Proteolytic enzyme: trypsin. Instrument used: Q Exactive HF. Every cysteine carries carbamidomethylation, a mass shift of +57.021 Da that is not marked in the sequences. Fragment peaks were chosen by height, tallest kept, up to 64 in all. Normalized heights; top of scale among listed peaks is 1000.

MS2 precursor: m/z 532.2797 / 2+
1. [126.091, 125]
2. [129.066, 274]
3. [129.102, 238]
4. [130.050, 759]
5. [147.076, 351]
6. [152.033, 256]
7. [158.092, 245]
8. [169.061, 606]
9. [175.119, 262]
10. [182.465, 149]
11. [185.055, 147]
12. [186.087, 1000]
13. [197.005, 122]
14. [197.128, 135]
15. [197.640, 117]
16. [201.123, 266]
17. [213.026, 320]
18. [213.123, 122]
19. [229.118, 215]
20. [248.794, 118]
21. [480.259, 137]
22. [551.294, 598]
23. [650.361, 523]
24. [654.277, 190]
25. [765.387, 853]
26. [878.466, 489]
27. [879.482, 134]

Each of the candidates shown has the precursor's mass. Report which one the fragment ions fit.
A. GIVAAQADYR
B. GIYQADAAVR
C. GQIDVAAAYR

C, that is, GQIDVAAAYR. Matched b and y ions stand at 1 for A, 1 for B and 7 for C.

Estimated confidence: high
Matched peaks:
158.092,a2
169.061,b2-NH3
175.119,y1
186.087,b2
201.123,ID-CO internal
229.118,ID internal
480.259,y4
551.294,y5
650.361,y6
765.387,y7
878.466,y8